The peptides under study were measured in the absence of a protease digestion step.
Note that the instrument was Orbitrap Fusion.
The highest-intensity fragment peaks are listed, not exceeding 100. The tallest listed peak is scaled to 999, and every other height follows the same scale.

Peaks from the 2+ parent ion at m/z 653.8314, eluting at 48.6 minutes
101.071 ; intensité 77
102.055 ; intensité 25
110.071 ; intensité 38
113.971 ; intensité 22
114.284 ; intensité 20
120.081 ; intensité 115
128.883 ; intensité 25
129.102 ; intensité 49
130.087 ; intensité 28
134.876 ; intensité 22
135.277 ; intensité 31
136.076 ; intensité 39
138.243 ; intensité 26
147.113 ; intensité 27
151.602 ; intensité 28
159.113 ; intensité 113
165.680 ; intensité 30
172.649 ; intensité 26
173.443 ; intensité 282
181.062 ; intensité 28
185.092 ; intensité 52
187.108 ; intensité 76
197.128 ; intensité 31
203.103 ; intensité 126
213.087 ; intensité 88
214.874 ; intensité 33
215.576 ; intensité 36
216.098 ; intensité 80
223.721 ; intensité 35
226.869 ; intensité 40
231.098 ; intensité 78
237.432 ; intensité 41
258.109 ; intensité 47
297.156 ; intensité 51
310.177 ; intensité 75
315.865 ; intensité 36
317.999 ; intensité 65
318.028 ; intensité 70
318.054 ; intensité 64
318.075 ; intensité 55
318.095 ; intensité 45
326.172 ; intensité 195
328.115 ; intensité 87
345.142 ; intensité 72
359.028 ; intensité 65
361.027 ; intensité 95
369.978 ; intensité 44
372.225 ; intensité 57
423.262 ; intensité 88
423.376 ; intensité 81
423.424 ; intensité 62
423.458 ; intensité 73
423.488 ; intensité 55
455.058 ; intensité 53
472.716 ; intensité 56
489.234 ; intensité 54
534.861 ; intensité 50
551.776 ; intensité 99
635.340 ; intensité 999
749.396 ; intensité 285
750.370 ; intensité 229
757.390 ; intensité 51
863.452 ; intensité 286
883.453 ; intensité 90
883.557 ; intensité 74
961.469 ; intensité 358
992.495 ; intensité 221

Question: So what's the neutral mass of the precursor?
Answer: Result 1305.648 Da; calc: (m/z − 1.00728) × 2.

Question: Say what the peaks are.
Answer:
m/z 147.113: y1
m/z 310.177: y2
m/z 423.262: y3
m/z 635.340: y5
m/z 750.370: y6
m/z 863.452: y7
m/z 992.495: y8
m/z 187.108: b2
m/z 129.102: y1-H2O
m/z 130.087: y1-NH3
m/z 551.776: y9-H2O²⁺
m/z 297.156: b3-H2O
m/z 159.113: a2
m/z 326.172: int LDP
m/z 328.115: int DPD
m/z 345.142: int SQE
m/z 489.234: int PDLY
m/z 101.071: imm(Q)
m/z 102.055: imm(E)
m/z 136.076: imm(Y)

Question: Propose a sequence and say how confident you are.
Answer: VSQELDPDLYK (confidence 99%)

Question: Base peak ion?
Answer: For m/z 635.340, the assignment is y5: the last 5 residues (PDLYK), charge 1+.

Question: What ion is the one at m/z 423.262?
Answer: m/z 423.262: y3, the last 3 residues (LYK), charge 1+.

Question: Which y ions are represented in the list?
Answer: y1, y2, y3, y5, y6, y7 and y8.

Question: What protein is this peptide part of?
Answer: Islet cell autoantigen 1 (ICA1, Q05084), residues 176 to 186.